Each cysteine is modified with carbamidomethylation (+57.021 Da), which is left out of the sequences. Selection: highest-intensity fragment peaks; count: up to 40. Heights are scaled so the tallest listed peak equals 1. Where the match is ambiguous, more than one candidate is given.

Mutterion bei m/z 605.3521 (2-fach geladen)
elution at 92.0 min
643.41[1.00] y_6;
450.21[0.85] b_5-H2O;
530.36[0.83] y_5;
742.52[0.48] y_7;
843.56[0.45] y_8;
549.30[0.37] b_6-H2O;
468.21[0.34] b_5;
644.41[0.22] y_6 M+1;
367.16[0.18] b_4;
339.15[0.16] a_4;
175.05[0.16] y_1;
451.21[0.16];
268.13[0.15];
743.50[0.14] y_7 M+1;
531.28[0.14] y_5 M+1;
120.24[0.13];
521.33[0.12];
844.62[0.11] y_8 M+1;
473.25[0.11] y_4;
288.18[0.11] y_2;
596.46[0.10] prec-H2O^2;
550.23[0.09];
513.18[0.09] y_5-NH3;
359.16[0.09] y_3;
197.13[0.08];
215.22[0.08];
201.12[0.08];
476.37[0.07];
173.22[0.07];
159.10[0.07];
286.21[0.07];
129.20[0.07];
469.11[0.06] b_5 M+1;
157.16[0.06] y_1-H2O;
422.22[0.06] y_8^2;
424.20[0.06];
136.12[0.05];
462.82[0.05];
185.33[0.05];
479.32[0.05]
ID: (-17.03)-QAALTVLGNAIR
Match probability: 99%
Molecular formula: C53H92N16O16 | Monoisotopic mass: 1208.6877 Da | Explained intensity: 80% | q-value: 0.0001 | Order not shown by the fragments: Q1-L4

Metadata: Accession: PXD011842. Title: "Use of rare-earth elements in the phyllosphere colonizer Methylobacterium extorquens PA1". The sample comes from Methylorubrum extorquens PA1. Sample conditions: strain: PA1; material: bacterial cells. Proteins were proteolysed with trypsin. Precursors were fragmented using HCD; instrument: Orbitrap Fusion. Fragment masses are of low resolution, good to about 0.5 m/z.